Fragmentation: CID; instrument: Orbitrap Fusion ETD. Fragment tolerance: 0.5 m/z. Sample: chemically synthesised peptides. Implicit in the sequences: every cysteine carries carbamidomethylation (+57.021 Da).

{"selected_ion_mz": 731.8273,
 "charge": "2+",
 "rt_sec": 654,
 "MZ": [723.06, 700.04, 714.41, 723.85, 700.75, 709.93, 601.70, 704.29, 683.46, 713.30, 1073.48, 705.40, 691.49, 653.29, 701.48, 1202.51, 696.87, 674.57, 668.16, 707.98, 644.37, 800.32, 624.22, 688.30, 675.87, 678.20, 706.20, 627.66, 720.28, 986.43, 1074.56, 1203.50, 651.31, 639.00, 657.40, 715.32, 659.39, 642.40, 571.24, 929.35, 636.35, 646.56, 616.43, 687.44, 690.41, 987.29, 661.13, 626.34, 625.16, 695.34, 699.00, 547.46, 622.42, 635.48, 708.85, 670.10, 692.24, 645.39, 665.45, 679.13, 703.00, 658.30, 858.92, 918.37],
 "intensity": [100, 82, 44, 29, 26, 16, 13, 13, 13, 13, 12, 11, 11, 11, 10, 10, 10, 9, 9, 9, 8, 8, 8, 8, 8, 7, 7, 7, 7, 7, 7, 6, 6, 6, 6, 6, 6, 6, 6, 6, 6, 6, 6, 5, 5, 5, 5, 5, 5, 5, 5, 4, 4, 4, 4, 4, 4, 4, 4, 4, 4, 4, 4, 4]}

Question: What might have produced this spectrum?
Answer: IM[Oxidation]ESGESAASHEAK
Posterior probability: 99%
Lower-ranked matches: n/a

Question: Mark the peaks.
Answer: parent-18(2+) = 723.06, y12(2+) = 601.70, y7 = 713.30, y11 = 1073.48, y12 = 1202.51, y8 = 800.32, y10 = 986.43, y11 13C = 1074.56, y12 13C = 1203.50, y6 = 642.40, y5 = 571.24, y9 = 929.35, y10 13C = 987.29, y7-18 = 695.34

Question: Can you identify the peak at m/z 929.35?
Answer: That peak, m/z 929.35, is y9: the last 9 residues (ESAASHEAK), charge 1+.

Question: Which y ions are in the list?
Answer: y5, y6, y7, y8, y9, y10, y11 and y12.